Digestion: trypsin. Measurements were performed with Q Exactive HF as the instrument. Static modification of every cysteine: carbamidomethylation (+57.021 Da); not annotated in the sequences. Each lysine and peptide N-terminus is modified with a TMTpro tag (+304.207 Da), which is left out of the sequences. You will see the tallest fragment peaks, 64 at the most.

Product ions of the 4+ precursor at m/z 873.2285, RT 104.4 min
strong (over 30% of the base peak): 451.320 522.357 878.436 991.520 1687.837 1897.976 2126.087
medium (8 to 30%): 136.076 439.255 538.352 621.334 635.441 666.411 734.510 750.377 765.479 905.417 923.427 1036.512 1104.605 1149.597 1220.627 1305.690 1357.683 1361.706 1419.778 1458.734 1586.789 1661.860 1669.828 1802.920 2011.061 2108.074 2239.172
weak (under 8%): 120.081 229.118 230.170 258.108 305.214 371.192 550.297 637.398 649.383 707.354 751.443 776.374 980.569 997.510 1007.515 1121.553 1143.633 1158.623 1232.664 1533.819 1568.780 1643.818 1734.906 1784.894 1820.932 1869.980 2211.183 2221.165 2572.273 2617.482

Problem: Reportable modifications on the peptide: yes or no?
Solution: No.

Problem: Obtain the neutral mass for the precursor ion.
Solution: It comes to 3488.885 Da, via (m/z − 1.00728) × 4.

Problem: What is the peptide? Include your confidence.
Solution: AAYSFYNVHTQTPLLDLMSDALVLAK
Estimated confidence: firm, 99%
Close rivals: none in contention

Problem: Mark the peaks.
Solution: imm(F) (120.081), imm(Y) (136.076), int. LD (229.118), whole tag (305.214), int. PLLD (439.255), y1 (451.320), y2 (522.357), y3 (635.441), y4 (734.510), b6 (1007.515), b7 (1121.553), b8 (1220.627), b9 (1357.683), b10 (1458.734), b11-18 (1568.780), b11 (1586.789), b12-18 (1669.828), b12 (1687.837), b13 (1784.894), a14 (1869.980), b14 (1897.976), b15 (2011.061), b16-18 (2108.074), b16 (2126.087), a17 (2211.183), b17-18 (2221.165), b17 (2239.172), b20 (2572.273)

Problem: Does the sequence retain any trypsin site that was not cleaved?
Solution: It has none.